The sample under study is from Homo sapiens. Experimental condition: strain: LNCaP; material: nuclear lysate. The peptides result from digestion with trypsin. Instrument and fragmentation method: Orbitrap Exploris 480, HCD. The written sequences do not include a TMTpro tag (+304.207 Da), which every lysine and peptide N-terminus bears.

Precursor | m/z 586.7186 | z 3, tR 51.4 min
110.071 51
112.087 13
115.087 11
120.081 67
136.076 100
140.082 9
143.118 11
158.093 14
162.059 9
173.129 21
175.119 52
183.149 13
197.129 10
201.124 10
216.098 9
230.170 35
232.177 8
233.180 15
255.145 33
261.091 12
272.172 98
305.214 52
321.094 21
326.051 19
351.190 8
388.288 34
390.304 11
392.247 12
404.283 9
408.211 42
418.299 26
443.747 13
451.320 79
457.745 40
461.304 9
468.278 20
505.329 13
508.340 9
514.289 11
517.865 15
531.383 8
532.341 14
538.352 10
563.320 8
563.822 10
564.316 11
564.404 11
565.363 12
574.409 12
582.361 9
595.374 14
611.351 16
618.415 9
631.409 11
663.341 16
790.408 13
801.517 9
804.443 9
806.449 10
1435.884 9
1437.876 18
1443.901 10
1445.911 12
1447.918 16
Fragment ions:
| m/z | ion |
|---|---|
| 175.12 | y1 +R |
| 272.17 | y2 +P |
| 611.35 | y5 +PIE |
| 418.30 | b1 +I |
| 531.38 | b2 +L |
| 517.87 | b4^2 +AK |
| 574.41 | b5^2 +L |
| 158.09 | y1-NH3 |
| 255.15 | y2-NH3 |
| 390.30 | a1 |
| 112.09 | imm R-NH3 |
| 305.21 | cleaved tag |
Candidate peptides:
1) ILAKLPIEPR (confidence 0.99)
Modified residues: only the fixed ones; Elemental formula: C70[13C]14H146N16[15N]4O19; Theoretical neutral mass: 1757.1424 Da; Matched intensity: 27%; Cleavages seen: 6 of 9; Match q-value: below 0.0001; Organism: Homo sapiens; Precursor neutral mass: 1757.134 Da; Residues the ladder does not order: A3-K4, P6-E8